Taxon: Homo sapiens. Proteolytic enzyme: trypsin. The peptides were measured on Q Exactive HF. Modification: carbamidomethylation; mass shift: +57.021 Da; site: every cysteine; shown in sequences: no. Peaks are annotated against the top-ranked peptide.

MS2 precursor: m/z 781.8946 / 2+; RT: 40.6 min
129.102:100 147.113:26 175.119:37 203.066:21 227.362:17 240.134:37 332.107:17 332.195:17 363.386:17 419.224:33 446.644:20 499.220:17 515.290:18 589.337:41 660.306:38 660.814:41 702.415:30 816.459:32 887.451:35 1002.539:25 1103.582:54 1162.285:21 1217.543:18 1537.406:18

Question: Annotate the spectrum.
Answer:
147.113 → y_1 +K
332.195 → y_3 +NA
419.224 → y_4 +S
589.337 → y_6 +GL
702.415 → y_7 +L
816.459 → y_8 +N
1002.539 → y_9 +W
1103.582 → y_10 +T
203.066 → b_2 +SD
332.107 → b_3 +E
129.102 → y_1-H2O
515.290 → y_5-NH3

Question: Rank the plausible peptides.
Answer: SDEKTWNLGLSNAK
Estimated confidence: firm
Other candidates: none close

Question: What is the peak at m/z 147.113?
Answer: At m/z 147.113: y_1, corresponding to the last residue (K), charge 1+.

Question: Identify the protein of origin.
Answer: Cation-independent mannose-6-phosphate receptor (IGF2R, P11717), residues 684 to 697.